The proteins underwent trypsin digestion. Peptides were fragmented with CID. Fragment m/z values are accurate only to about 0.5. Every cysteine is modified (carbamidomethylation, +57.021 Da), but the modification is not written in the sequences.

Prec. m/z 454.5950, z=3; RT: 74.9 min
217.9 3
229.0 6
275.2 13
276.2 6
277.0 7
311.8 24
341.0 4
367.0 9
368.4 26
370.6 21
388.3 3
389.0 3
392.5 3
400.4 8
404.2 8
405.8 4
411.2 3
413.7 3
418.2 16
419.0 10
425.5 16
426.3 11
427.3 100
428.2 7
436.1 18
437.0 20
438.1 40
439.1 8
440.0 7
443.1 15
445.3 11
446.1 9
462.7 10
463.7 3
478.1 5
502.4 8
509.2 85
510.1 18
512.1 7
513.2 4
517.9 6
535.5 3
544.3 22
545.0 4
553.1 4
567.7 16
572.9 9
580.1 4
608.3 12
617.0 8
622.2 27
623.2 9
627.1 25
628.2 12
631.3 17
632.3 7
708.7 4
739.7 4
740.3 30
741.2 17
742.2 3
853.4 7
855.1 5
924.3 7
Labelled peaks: [(275.2, "y3"), (438.1, "y4"), (509.2, "y5"), (622.2, "y6"), (311.8, "y6++"), (368.4, "y7++"), (425.5, "y8++"), (567.7, "y11++"), (229.0, "b2"), (512.1, "b5"), (627.1, "b6"), (740.3, "b7"), (370.6, "b7++"), (853.4, "b8"), (427.3, "b8++"), (924.3, "b9"), (462.7, "b9++"), (544.3, "b10++"), (572.9, "b11++"), (608.3, "b12++"), (418.2, "b8-H2O++"), (439.1, "y4 isotope"), (510.1, "y5 isotope"), (623.2, "y6 isotope"), (628.2, "b6 isotope"), (741.2, "b7 isotope")]
Best hit: VELGIDLLAYGAK
Probability: 99%
Modifications: none
Formula: C63H104N14O19
Monoisotopic mass: 1360.7602 Da
Error: +2.2 ppm
Share of listed intensity explained: 69%
Backbone bonds with an ion: 9 of 12
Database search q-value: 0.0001
Measured neutral mass: 1360.763 Da